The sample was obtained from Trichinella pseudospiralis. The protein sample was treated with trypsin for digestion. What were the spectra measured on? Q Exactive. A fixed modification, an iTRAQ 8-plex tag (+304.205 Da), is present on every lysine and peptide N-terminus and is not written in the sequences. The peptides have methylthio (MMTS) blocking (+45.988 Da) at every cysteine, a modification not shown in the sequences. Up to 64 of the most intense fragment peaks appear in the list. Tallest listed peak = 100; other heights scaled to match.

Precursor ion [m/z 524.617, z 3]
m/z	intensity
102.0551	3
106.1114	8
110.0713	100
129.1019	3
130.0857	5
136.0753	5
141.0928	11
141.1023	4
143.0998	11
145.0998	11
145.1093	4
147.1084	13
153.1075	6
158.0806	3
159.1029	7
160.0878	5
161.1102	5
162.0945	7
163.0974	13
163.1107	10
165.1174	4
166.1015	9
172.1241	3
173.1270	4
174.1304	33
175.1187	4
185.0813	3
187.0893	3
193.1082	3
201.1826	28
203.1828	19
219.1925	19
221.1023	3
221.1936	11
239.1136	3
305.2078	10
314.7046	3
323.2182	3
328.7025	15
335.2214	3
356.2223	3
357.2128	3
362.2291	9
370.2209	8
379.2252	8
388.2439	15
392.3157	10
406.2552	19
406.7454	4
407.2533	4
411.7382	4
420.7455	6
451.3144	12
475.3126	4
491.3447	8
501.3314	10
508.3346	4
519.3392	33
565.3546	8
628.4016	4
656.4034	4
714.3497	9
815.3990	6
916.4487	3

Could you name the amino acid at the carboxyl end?
Lysine, written K.

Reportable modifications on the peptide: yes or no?
The answer is no.

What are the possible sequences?
1) TLHTTCGGK, probability 99%

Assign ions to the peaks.
110.07 imm H
221.10 internal HT-H2O
239.11 internal HT
305.21 intact tag
328.70 b3++
370.22 b4-H2O++
379.23 b4++
406.26 b1
420.75 b5-H2O++
451.31 y1
491.34 a2
501.33 b2-H2O
508.33 y2
519.34 b2
565.35 y3
628.40 a3
656.40 b3
714.35 y4
815.40 y5
916.45 y6

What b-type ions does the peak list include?
b1, b2, b3 and b4.

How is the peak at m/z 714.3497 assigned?
Peak at m/z 714.3497, assigned y4: the last 4 residues (CGGK), charge 1+.